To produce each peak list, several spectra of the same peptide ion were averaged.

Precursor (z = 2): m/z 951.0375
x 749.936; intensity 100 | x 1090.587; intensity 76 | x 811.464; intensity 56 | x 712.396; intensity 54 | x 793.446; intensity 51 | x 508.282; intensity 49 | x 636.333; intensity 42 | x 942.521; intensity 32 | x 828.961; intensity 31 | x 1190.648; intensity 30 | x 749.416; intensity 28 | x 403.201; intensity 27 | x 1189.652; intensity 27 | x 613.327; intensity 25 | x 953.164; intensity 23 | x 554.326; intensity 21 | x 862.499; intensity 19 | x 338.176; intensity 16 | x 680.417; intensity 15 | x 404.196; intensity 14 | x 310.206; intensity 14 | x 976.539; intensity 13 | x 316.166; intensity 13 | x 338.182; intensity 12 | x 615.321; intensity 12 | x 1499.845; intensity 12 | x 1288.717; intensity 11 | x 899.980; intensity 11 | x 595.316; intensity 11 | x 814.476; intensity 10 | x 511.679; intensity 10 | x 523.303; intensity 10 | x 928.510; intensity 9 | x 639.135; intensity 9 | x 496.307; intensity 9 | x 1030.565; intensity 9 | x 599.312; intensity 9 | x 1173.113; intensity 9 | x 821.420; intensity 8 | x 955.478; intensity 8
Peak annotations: 338.182 y_2 | 508.282 y_4 | 636.333 y_5 | 749.416 y_6 | 862.499 y_7 | 976.539 y_8 | 1090.587 y_9 | 1189.652 y_10 | 595.316 y_10^2 | 1288.717 y_11 | 749.936 y_13^2 | 793.446 y_14^2 | 828.961 y_15^2 | 316.166 b_3 | 403.201 b_4 | 613.327 b_6 | 712.396 b_7 | 811.464 b_8 | 942.521 precursor-17^2 | 310.206 PLV internal | 1190.648 y_10 isotope
Interpretation: MLASPLVVNNLLQGIYR (0.99)
Mods: none
Share of listed intensity explained: 76%
Order taken from the database: M1-L2, P5-L6, G14-I15, Y16-R17

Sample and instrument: The origin of the sample is Zea mays. Fragment ions were generated by CID.